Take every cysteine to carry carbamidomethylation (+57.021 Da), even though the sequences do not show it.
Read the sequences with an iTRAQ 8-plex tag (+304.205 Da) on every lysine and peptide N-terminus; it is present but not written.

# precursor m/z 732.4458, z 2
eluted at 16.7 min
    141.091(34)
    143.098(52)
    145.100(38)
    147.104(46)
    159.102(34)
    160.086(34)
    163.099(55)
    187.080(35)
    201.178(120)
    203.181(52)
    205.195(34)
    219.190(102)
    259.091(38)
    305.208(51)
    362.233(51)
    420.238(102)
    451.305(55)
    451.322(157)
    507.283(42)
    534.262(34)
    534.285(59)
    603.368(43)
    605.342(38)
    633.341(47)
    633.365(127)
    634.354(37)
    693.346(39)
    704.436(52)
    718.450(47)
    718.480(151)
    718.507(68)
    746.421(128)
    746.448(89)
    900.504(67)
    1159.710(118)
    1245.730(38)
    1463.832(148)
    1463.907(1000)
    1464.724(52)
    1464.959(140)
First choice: DGGVLPGIK (confidence 99%)
Molecular formula: C52[13C]14H114N16[15N]2O18; Monoisotopic mass: 1462.8969 Da; Explained intensity: 46%; Bonds covered: 6 of 8; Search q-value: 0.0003; Source protein: Fructose-bisphosphate aldolase (Ahy_A06g028028, A0A445CQ94); Order not fixed by the main ion series: P6-G7
Fragment assignments: 1463.907 p, 451.322 y1, 718.480 y4, 420.238 b1, 746.448 b5, 900.504 b7, 534.285 b3, 633.341 b4

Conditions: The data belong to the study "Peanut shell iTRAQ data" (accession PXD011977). Taxon: Arachis hypogaea. Experimental condition: run type: fraction series; material: shell; extract: high-pH reversed-phase peptide fraction; itraq channels: mixed treatment conditions. The sample was digested using trypsin. These spectra were measured on TripleTOF 5600.